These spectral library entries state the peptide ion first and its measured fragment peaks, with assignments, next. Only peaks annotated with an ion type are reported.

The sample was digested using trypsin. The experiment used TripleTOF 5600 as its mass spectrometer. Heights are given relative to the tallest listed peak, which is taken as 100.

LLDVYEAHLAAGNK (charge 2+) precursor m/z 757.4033
	(129.102 : 3) y1-H2O
	(130.088 : 2) y1-NH3
	(136.075 : 2) imm. Y
	(147.110 : 3) y1
	(199.180 : 9) a2
	(227.179 : 5) b2
	(318.179 : 2) y3
	(322.186 : 2) int(AHL)
	(342.202 : 14) b3
	(389.212 : 3) y4
	(441.276 : 1) b4
	(460.252 : 6) y5
	(573.327 : 2) y6
	(781.422 : 5) y8
	(910.477 : 6) y9
	(941.462 : 3) b8
	(1073.554 : 8) y10
	(1287.620 : 7) y12
	(1513.798 : 100) p
Chance of being right: 99%

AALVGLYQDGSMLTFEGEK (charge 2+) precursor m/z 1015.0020
	(256.167 : 7) b3
	(333.179 : 4) y3
	(462.222 : 3) y4
	(497.348 : 3) a6
	(525.341 : 6) b6
	(609.282 : 4) y5
	(660.408 : 2) a7
	(688.397 : 4) b7
	(710.340 : 8) y6
	(816.477 : 2) b8
	(823.427 : 3) y7
	(931.492 : 3) b9
	(954.459 : 3) y8
	(1006.014 : 3) p-H2O++
	(1041.502 : 2) y9
	(1098.499 : 7) y10
	(1213.544 : 8) y11
	(1319.687 : 2) b13
	(1324.554 : 2) y12-NH3
	(1341.586 : 7) y12
	(1504.658 : 12) y13
	(1617.751 : 2) y14
	(1674.770 : 6) y15
	(1696.832 : 2) b16
	(1773.858 : 2) y16
	(2029.005 : 100) p
Chance of being right: 99%

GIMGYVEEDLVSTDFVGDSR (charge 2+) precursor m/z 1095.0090
	(262.154 : 16) y2
	(359.177 : 3) b4
	(377.181 : 4) y3
	(434.202 : 28) y4
	(494.245 : 9) a5
	(522.240 : 9) b5
	(533.268 : 10) y5
	(593.312 : 7) a6
	(621.307 : 11) b6
	(680.336 : 14) y6
	(750.346 : 5) b7
	(795.362 : 15) y7
	(879.390 : 5) b8
	(896.408 : 17) y8
	(965.432 : 3) y9-H2O
	(983.435 : 100) y9
	(994.420 : 8) b9
	(1009.956 : 4) y18++
	(1082.509 : 32) y10
	(1086.004 : 9) p-H2O++
	(1089.493 : 3) b10-H2O
	(1107.502 : 16) b10
	(1188.561 : 3) b11-H2O
	(1195.594 : 11) y11
	(1206.567 : 38) b11
	(1293.593 : 6) b12
	(1310.619 : 17) y12
	(1394.650 : 3) b13
	(1439.661 : 14) y13
	(1550.696 : 3) y14-H2O
	(1568.701 : 25) y14
	(1656.754 : 3) b15
	(1667.778 : 17) y15
	(1755.814 : 11) b16
	(1887.848 : 3) y17
Chance of being right: 99%